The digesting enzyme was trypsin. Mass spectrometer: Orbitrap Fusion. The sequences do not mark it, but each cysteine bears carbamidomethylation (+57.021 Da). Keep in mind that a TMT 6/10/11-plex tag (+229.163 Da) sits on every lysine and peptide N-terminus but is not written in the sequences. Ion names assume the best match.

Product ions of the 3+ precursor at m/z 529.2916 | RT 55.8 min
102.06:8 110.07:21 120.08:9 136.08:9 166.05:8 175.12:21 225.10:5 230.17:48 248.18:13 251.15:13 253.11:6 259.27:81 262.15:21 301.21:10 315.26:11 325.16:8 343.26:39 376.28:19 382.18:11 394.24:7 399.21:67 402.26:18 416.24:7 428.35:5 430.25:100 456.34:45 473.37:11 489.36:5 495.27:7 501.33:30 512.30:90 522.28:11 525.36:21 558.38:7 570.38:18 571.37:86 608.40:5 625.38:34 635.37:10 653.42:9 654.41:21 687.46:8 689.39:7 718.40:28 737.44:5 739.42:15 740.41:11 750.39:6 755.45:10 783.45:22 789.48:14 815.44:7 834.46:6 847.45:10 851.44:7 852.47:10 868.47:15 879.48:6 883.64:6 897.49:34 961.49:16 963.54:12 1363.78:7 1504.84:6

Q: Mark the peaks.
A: [(175.12, "y1 +R"), (262.15, "y2 +S"), (399.21, "y3 +H"), (512.30, "y4 +L"), (625.38, "y5 +I"), (739.42, "y6 +N"), (868.47, "y7 +E"), (343.26, "b1 +L"), (456.34, "b2 +L"), (571.37, "b3 +N[Deamidated]"), (718.40, "b4 +M[Oxidation]"), (847.45, "b5 +E"), (961.49, "b6 +N"), (382.18, "y3-NH3"), (495.27, "y4-NH3"), (851.44, "y7-NH3"), (654.41, "b4-CH4SO"), (783.45, "b5-CH4SO"), (897.49, "b6-CH4SO"), (315.26, "a1"), (428.35, "a2"), (225.10, "internal-HS"), (251.15, "internal-LH"), (102.06, "imm E"), (110.07, "imm H"), (230.17, "intact tag")]

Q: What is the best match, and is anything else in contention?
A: LLN[Deamidated]M[Oxidation]ENILHSR (near certain, 99%)

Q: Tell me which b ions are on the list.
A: b1, b2, b3, b4, b5 and b6.

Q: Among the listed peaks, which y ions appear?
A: y1, y2, y3, y4, y5, y6 and y7.

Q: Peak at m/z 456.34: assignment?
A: m/z 456.34 is b2: the first 2 residues (LL), charge 1+.